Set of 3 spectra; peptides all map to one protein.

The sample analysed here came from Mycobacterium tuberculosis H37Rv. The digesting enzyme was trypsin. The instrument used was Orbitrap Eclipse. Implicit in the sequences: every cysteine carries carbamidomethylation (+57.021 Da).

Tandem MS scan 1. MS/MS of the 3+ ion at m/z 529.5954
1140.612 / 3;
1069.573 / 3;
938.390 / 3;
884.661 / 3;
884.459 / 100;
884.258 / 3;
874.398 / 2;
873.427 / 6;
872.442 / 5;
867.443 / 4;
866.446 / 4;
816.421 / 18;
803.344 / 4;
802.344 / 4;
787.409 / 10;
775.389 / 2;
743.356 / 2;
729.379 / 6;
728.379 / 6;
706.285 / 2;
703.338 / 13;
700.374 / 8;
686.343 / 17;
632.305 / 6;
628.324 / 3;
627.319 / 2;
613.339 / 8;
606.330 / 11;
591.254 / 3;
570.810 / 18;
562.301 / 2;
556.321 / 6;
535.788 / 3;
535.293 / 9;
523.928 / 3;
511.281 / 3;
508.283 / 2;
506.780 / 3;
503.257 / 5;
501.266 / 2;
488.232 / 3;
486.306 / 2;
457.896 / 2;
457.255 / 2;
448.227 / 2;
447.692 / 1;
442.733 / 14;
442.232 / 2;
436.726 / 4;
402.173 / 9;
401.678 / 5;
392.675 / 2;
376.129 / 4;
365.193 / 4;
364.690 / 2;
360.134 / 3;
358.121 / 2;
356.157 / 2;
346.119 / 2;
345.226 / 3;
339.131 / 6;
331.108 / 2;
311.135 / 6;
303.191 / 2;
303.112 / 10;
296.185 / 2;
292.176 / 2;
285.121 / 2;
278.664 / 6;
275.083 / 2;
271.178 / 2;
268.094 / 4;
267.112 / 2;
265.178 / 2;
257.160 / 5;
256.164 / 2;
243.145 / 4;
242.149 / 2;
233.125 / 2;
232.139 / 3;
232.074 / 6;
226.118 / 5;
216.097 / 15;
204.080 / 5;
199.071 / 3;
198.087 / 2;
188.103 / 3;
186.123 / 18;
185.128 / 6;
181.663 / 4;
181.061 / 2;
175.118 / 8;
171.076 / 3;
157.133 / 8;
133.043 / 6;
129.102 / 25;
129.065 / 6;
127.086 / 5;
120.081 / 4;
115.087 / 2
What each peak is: {"175.118": "y_1", "232.139": "y_2", "345.226": "y_3", "556.321": "y_5", "278.664": "y_5++", "613.339": "y_6", "700.374": "y_7", "787.409": "y_8", "884.459": "y_9", "442.733": "y_9++", "506.780": "y_10++", "1069.573": "y_11", "535.293": "y_11++", "1140.612": "y_12", "570.810": "y_12++", "606.330": "y_13++", "686.343": "y_14++", "457.896": "y_14+++", "743.356": "y_15++", "216.097": "b_2", "376.129": "b_3", "866.446": "y_9-H2O", "562.301": "y_12-NH3++", "198.087": "b_2-H2O", "199.071": "b_2-NH3", "358.121": "b_3-H2O", "188.103": "a_2", "129.065": "internal-AG", "186.123": "internal-GK", "204.080": "internal-CA-CO", "232.074": "internal-CA", "257.160": "internal-AGK", "275.083": "internal-NC", "303.112": "internal-CAA", "346.119": "internal-NCA", "356.157": "internal-SGPN", "360.134": "internal-CAAG", "133.043": "immonium C(cam)", "867.443": "y_9-H2O iso1"}
Best hit: TNCAAGKPSSGPNLGR [almost certain, 99%]

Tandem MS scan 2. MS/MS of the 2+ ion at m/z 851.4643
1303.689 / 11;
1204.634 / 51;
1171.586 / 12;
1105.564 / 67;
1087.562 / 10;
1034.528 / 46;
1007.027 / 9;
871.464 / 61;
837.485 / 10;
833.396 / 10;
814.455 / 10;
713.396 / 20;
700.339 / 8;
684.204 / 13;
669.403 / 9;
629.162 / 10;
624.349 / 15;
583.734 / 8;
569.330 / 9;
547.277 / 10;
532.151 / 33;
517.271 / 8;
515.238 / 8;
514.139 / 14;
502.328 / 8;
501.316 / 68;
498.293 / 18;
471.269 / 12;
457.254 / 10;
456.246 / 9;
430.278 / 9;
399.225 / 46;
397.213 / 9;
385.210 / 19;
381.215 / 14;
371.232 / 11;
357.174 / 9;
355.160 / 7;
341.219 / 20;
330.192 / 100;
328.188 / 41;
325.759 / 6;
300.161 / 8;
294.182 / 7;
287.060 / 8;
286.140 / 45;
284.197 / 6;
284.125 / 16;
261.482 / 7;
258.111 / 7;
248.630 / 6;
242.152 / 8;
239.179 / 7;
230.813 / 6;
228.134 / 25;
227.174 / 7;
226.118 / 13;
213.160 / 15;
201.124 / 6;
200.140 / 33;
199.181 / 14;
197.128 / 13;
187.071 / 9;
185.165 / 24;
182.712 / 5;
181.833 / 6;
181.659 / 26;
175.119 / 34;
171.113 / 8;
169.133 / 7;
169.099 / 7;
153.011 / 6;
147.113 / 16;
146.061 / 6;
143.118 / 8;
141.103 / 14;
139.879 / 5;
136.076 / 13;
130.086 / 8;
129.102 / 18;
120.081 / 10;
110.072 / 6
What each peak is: {"175.119": "y_1", "430.278": "y_4", "501.316": "y_5", "713.396": "y_7", "871.464": "y_9", "1034.528": "y_10", "1105.564": "y_11", "1204.634": "y_12", "213.160": "b_2", "328.188": "b_3", "399.225": "b_4", "498.293": "b_5", "1087.562": "y_11-H2O", "381.215": "b_4-H2O", "185.165": "a_2", "371.232": "a_4", "143.118": "internal-AV-CO", "171.113": "internal-AV", "187.071": "internal-DA", "284.125": "internal-PDA", "286.140": "internal-VDA", "341.219": "internal-AVVA", "385.210": "internal-VDAV", "136.076": "immonium Y"}
Best hit: LVDAVVAYGTPDAIAAR [almost certain, 99%]

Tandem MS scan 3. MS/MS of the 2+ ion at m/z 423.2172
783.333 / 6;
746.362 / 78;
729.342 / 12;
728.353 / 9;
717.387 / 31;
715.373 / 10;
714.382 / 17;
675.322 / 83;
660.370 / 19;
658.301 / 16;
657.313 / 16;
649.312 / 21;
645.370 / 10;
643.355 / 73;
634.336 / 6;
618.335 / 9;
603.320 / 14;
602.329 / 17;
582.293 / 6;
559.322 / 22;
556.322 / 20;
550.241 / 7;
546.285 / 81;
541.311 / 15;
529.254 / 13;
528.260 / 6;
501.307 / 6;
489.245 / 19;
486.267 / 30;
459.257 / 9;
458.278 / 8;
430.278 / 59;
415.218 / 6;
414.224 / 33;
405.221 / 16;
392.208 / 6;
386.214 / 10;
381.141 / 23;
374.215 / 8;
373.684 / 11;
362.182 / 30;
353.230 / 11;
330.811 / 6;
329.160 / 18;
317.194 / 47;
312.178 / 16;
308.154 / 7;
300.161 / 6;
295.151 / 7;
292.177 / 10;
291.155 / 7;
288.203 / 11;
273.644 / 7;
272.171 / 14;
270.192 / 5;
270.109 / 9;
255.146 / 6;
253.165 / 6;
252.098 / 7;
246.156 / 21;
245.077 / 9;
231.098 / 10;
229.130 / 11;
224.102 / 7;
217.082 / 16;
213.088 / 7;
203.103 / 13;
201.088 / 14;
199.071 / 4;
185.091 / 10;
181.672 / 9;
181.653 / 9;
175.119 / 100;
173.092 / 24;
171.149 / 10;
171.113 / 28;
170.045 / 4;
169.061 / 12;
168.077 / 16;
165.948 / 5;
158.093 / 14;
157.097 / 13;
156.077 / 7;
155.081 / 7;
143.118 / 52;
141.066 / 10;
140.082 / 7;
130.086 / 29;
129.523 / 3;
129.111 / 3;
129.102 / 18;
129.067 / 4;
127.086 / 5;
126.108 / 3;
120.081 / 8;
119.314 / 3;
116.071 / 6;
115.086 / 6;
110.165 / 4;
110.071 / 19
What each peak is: {"175.119": "y_1", "312.178": "y_2", "546.285": "y_4", "273.644": "y_4++", "675.322": "y_5", "746.362": "y_6", "373.684": "y_6++", "171.113": "b_2", "300.161": "b_3", "158.093": "y_1-NH3", "295.151": "y_2-NH3", "529.254": "y_4-NH3", "657.313": "y_5-H2O", "658.301": "y_5-NH3", "329.160": "y_5-H2O++", "728.353": "y_6-H2O", "729.342": "y_6-NH3", "143.118": "a_2", "110.071": "immonium H", "120.081": "immonium F"}
Best hit: VAESFHR [almost certain, 98%]

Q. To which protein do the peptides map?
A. Conserved protein (Rv3463, I6X7D4).

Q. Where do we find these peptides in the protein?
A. TNCAAGKPSSGPNLGR (2-17), VAESFHR (81-87), LVDAVVAYGTPDAIAAR (232-248).

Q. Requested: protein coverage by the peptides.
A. 14% coverage, from 40 of 285 residues.